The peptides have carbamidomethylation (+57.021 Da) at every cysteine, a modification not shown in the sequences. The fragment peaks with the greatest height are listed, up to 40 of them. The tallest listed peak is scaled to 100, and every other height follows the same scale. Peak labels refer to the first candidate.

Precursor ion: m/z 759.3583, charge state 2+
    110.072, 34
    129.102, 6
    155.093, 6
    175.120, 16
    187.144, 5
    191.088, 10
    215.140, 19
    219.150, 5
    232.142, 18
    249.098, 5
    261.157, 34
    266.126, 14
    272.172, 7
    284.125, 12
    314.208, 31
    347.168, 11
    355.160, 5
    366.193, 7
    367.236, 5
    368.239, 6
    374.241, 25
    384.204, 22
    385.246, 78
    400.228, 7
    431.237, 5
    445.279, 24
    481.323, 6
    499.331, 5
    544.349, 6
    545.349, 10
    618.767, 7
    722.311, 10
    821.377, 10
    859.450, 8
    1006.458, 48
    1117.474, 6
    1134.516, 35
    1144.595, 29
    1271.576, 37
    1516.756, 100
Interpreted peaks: 110.072 [Imm-H], 175.120 [y1], 219.150 [a2], 366.193 [b3-H2O], 384.204 [b3], 431.237 [y4], 722.311 [y6], 821.377 [y7], 1006.458 [y9], 1134.516 [y10], 1271.576 [y11]
Suggested sequence: FVHQGQVCMAANR
P(correct): 99%
Other candidates: none close
Precursor mass error: -0.5 ppm | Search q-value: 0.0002

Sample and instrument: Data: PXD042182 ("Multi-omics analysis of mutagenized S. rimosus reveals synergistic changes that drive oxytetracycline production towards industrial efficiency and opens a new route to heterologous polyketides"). The analysed material came from Streptomyces rimosus subsp. rimosus. Experimental condition: material: cells. Protease for the digest: trypsin. Mass spectrometer used: Q Exactive HF. These are deconvoluted peaks, so an ion of higher charge, the precursor included, can appear at its 1+ m/z.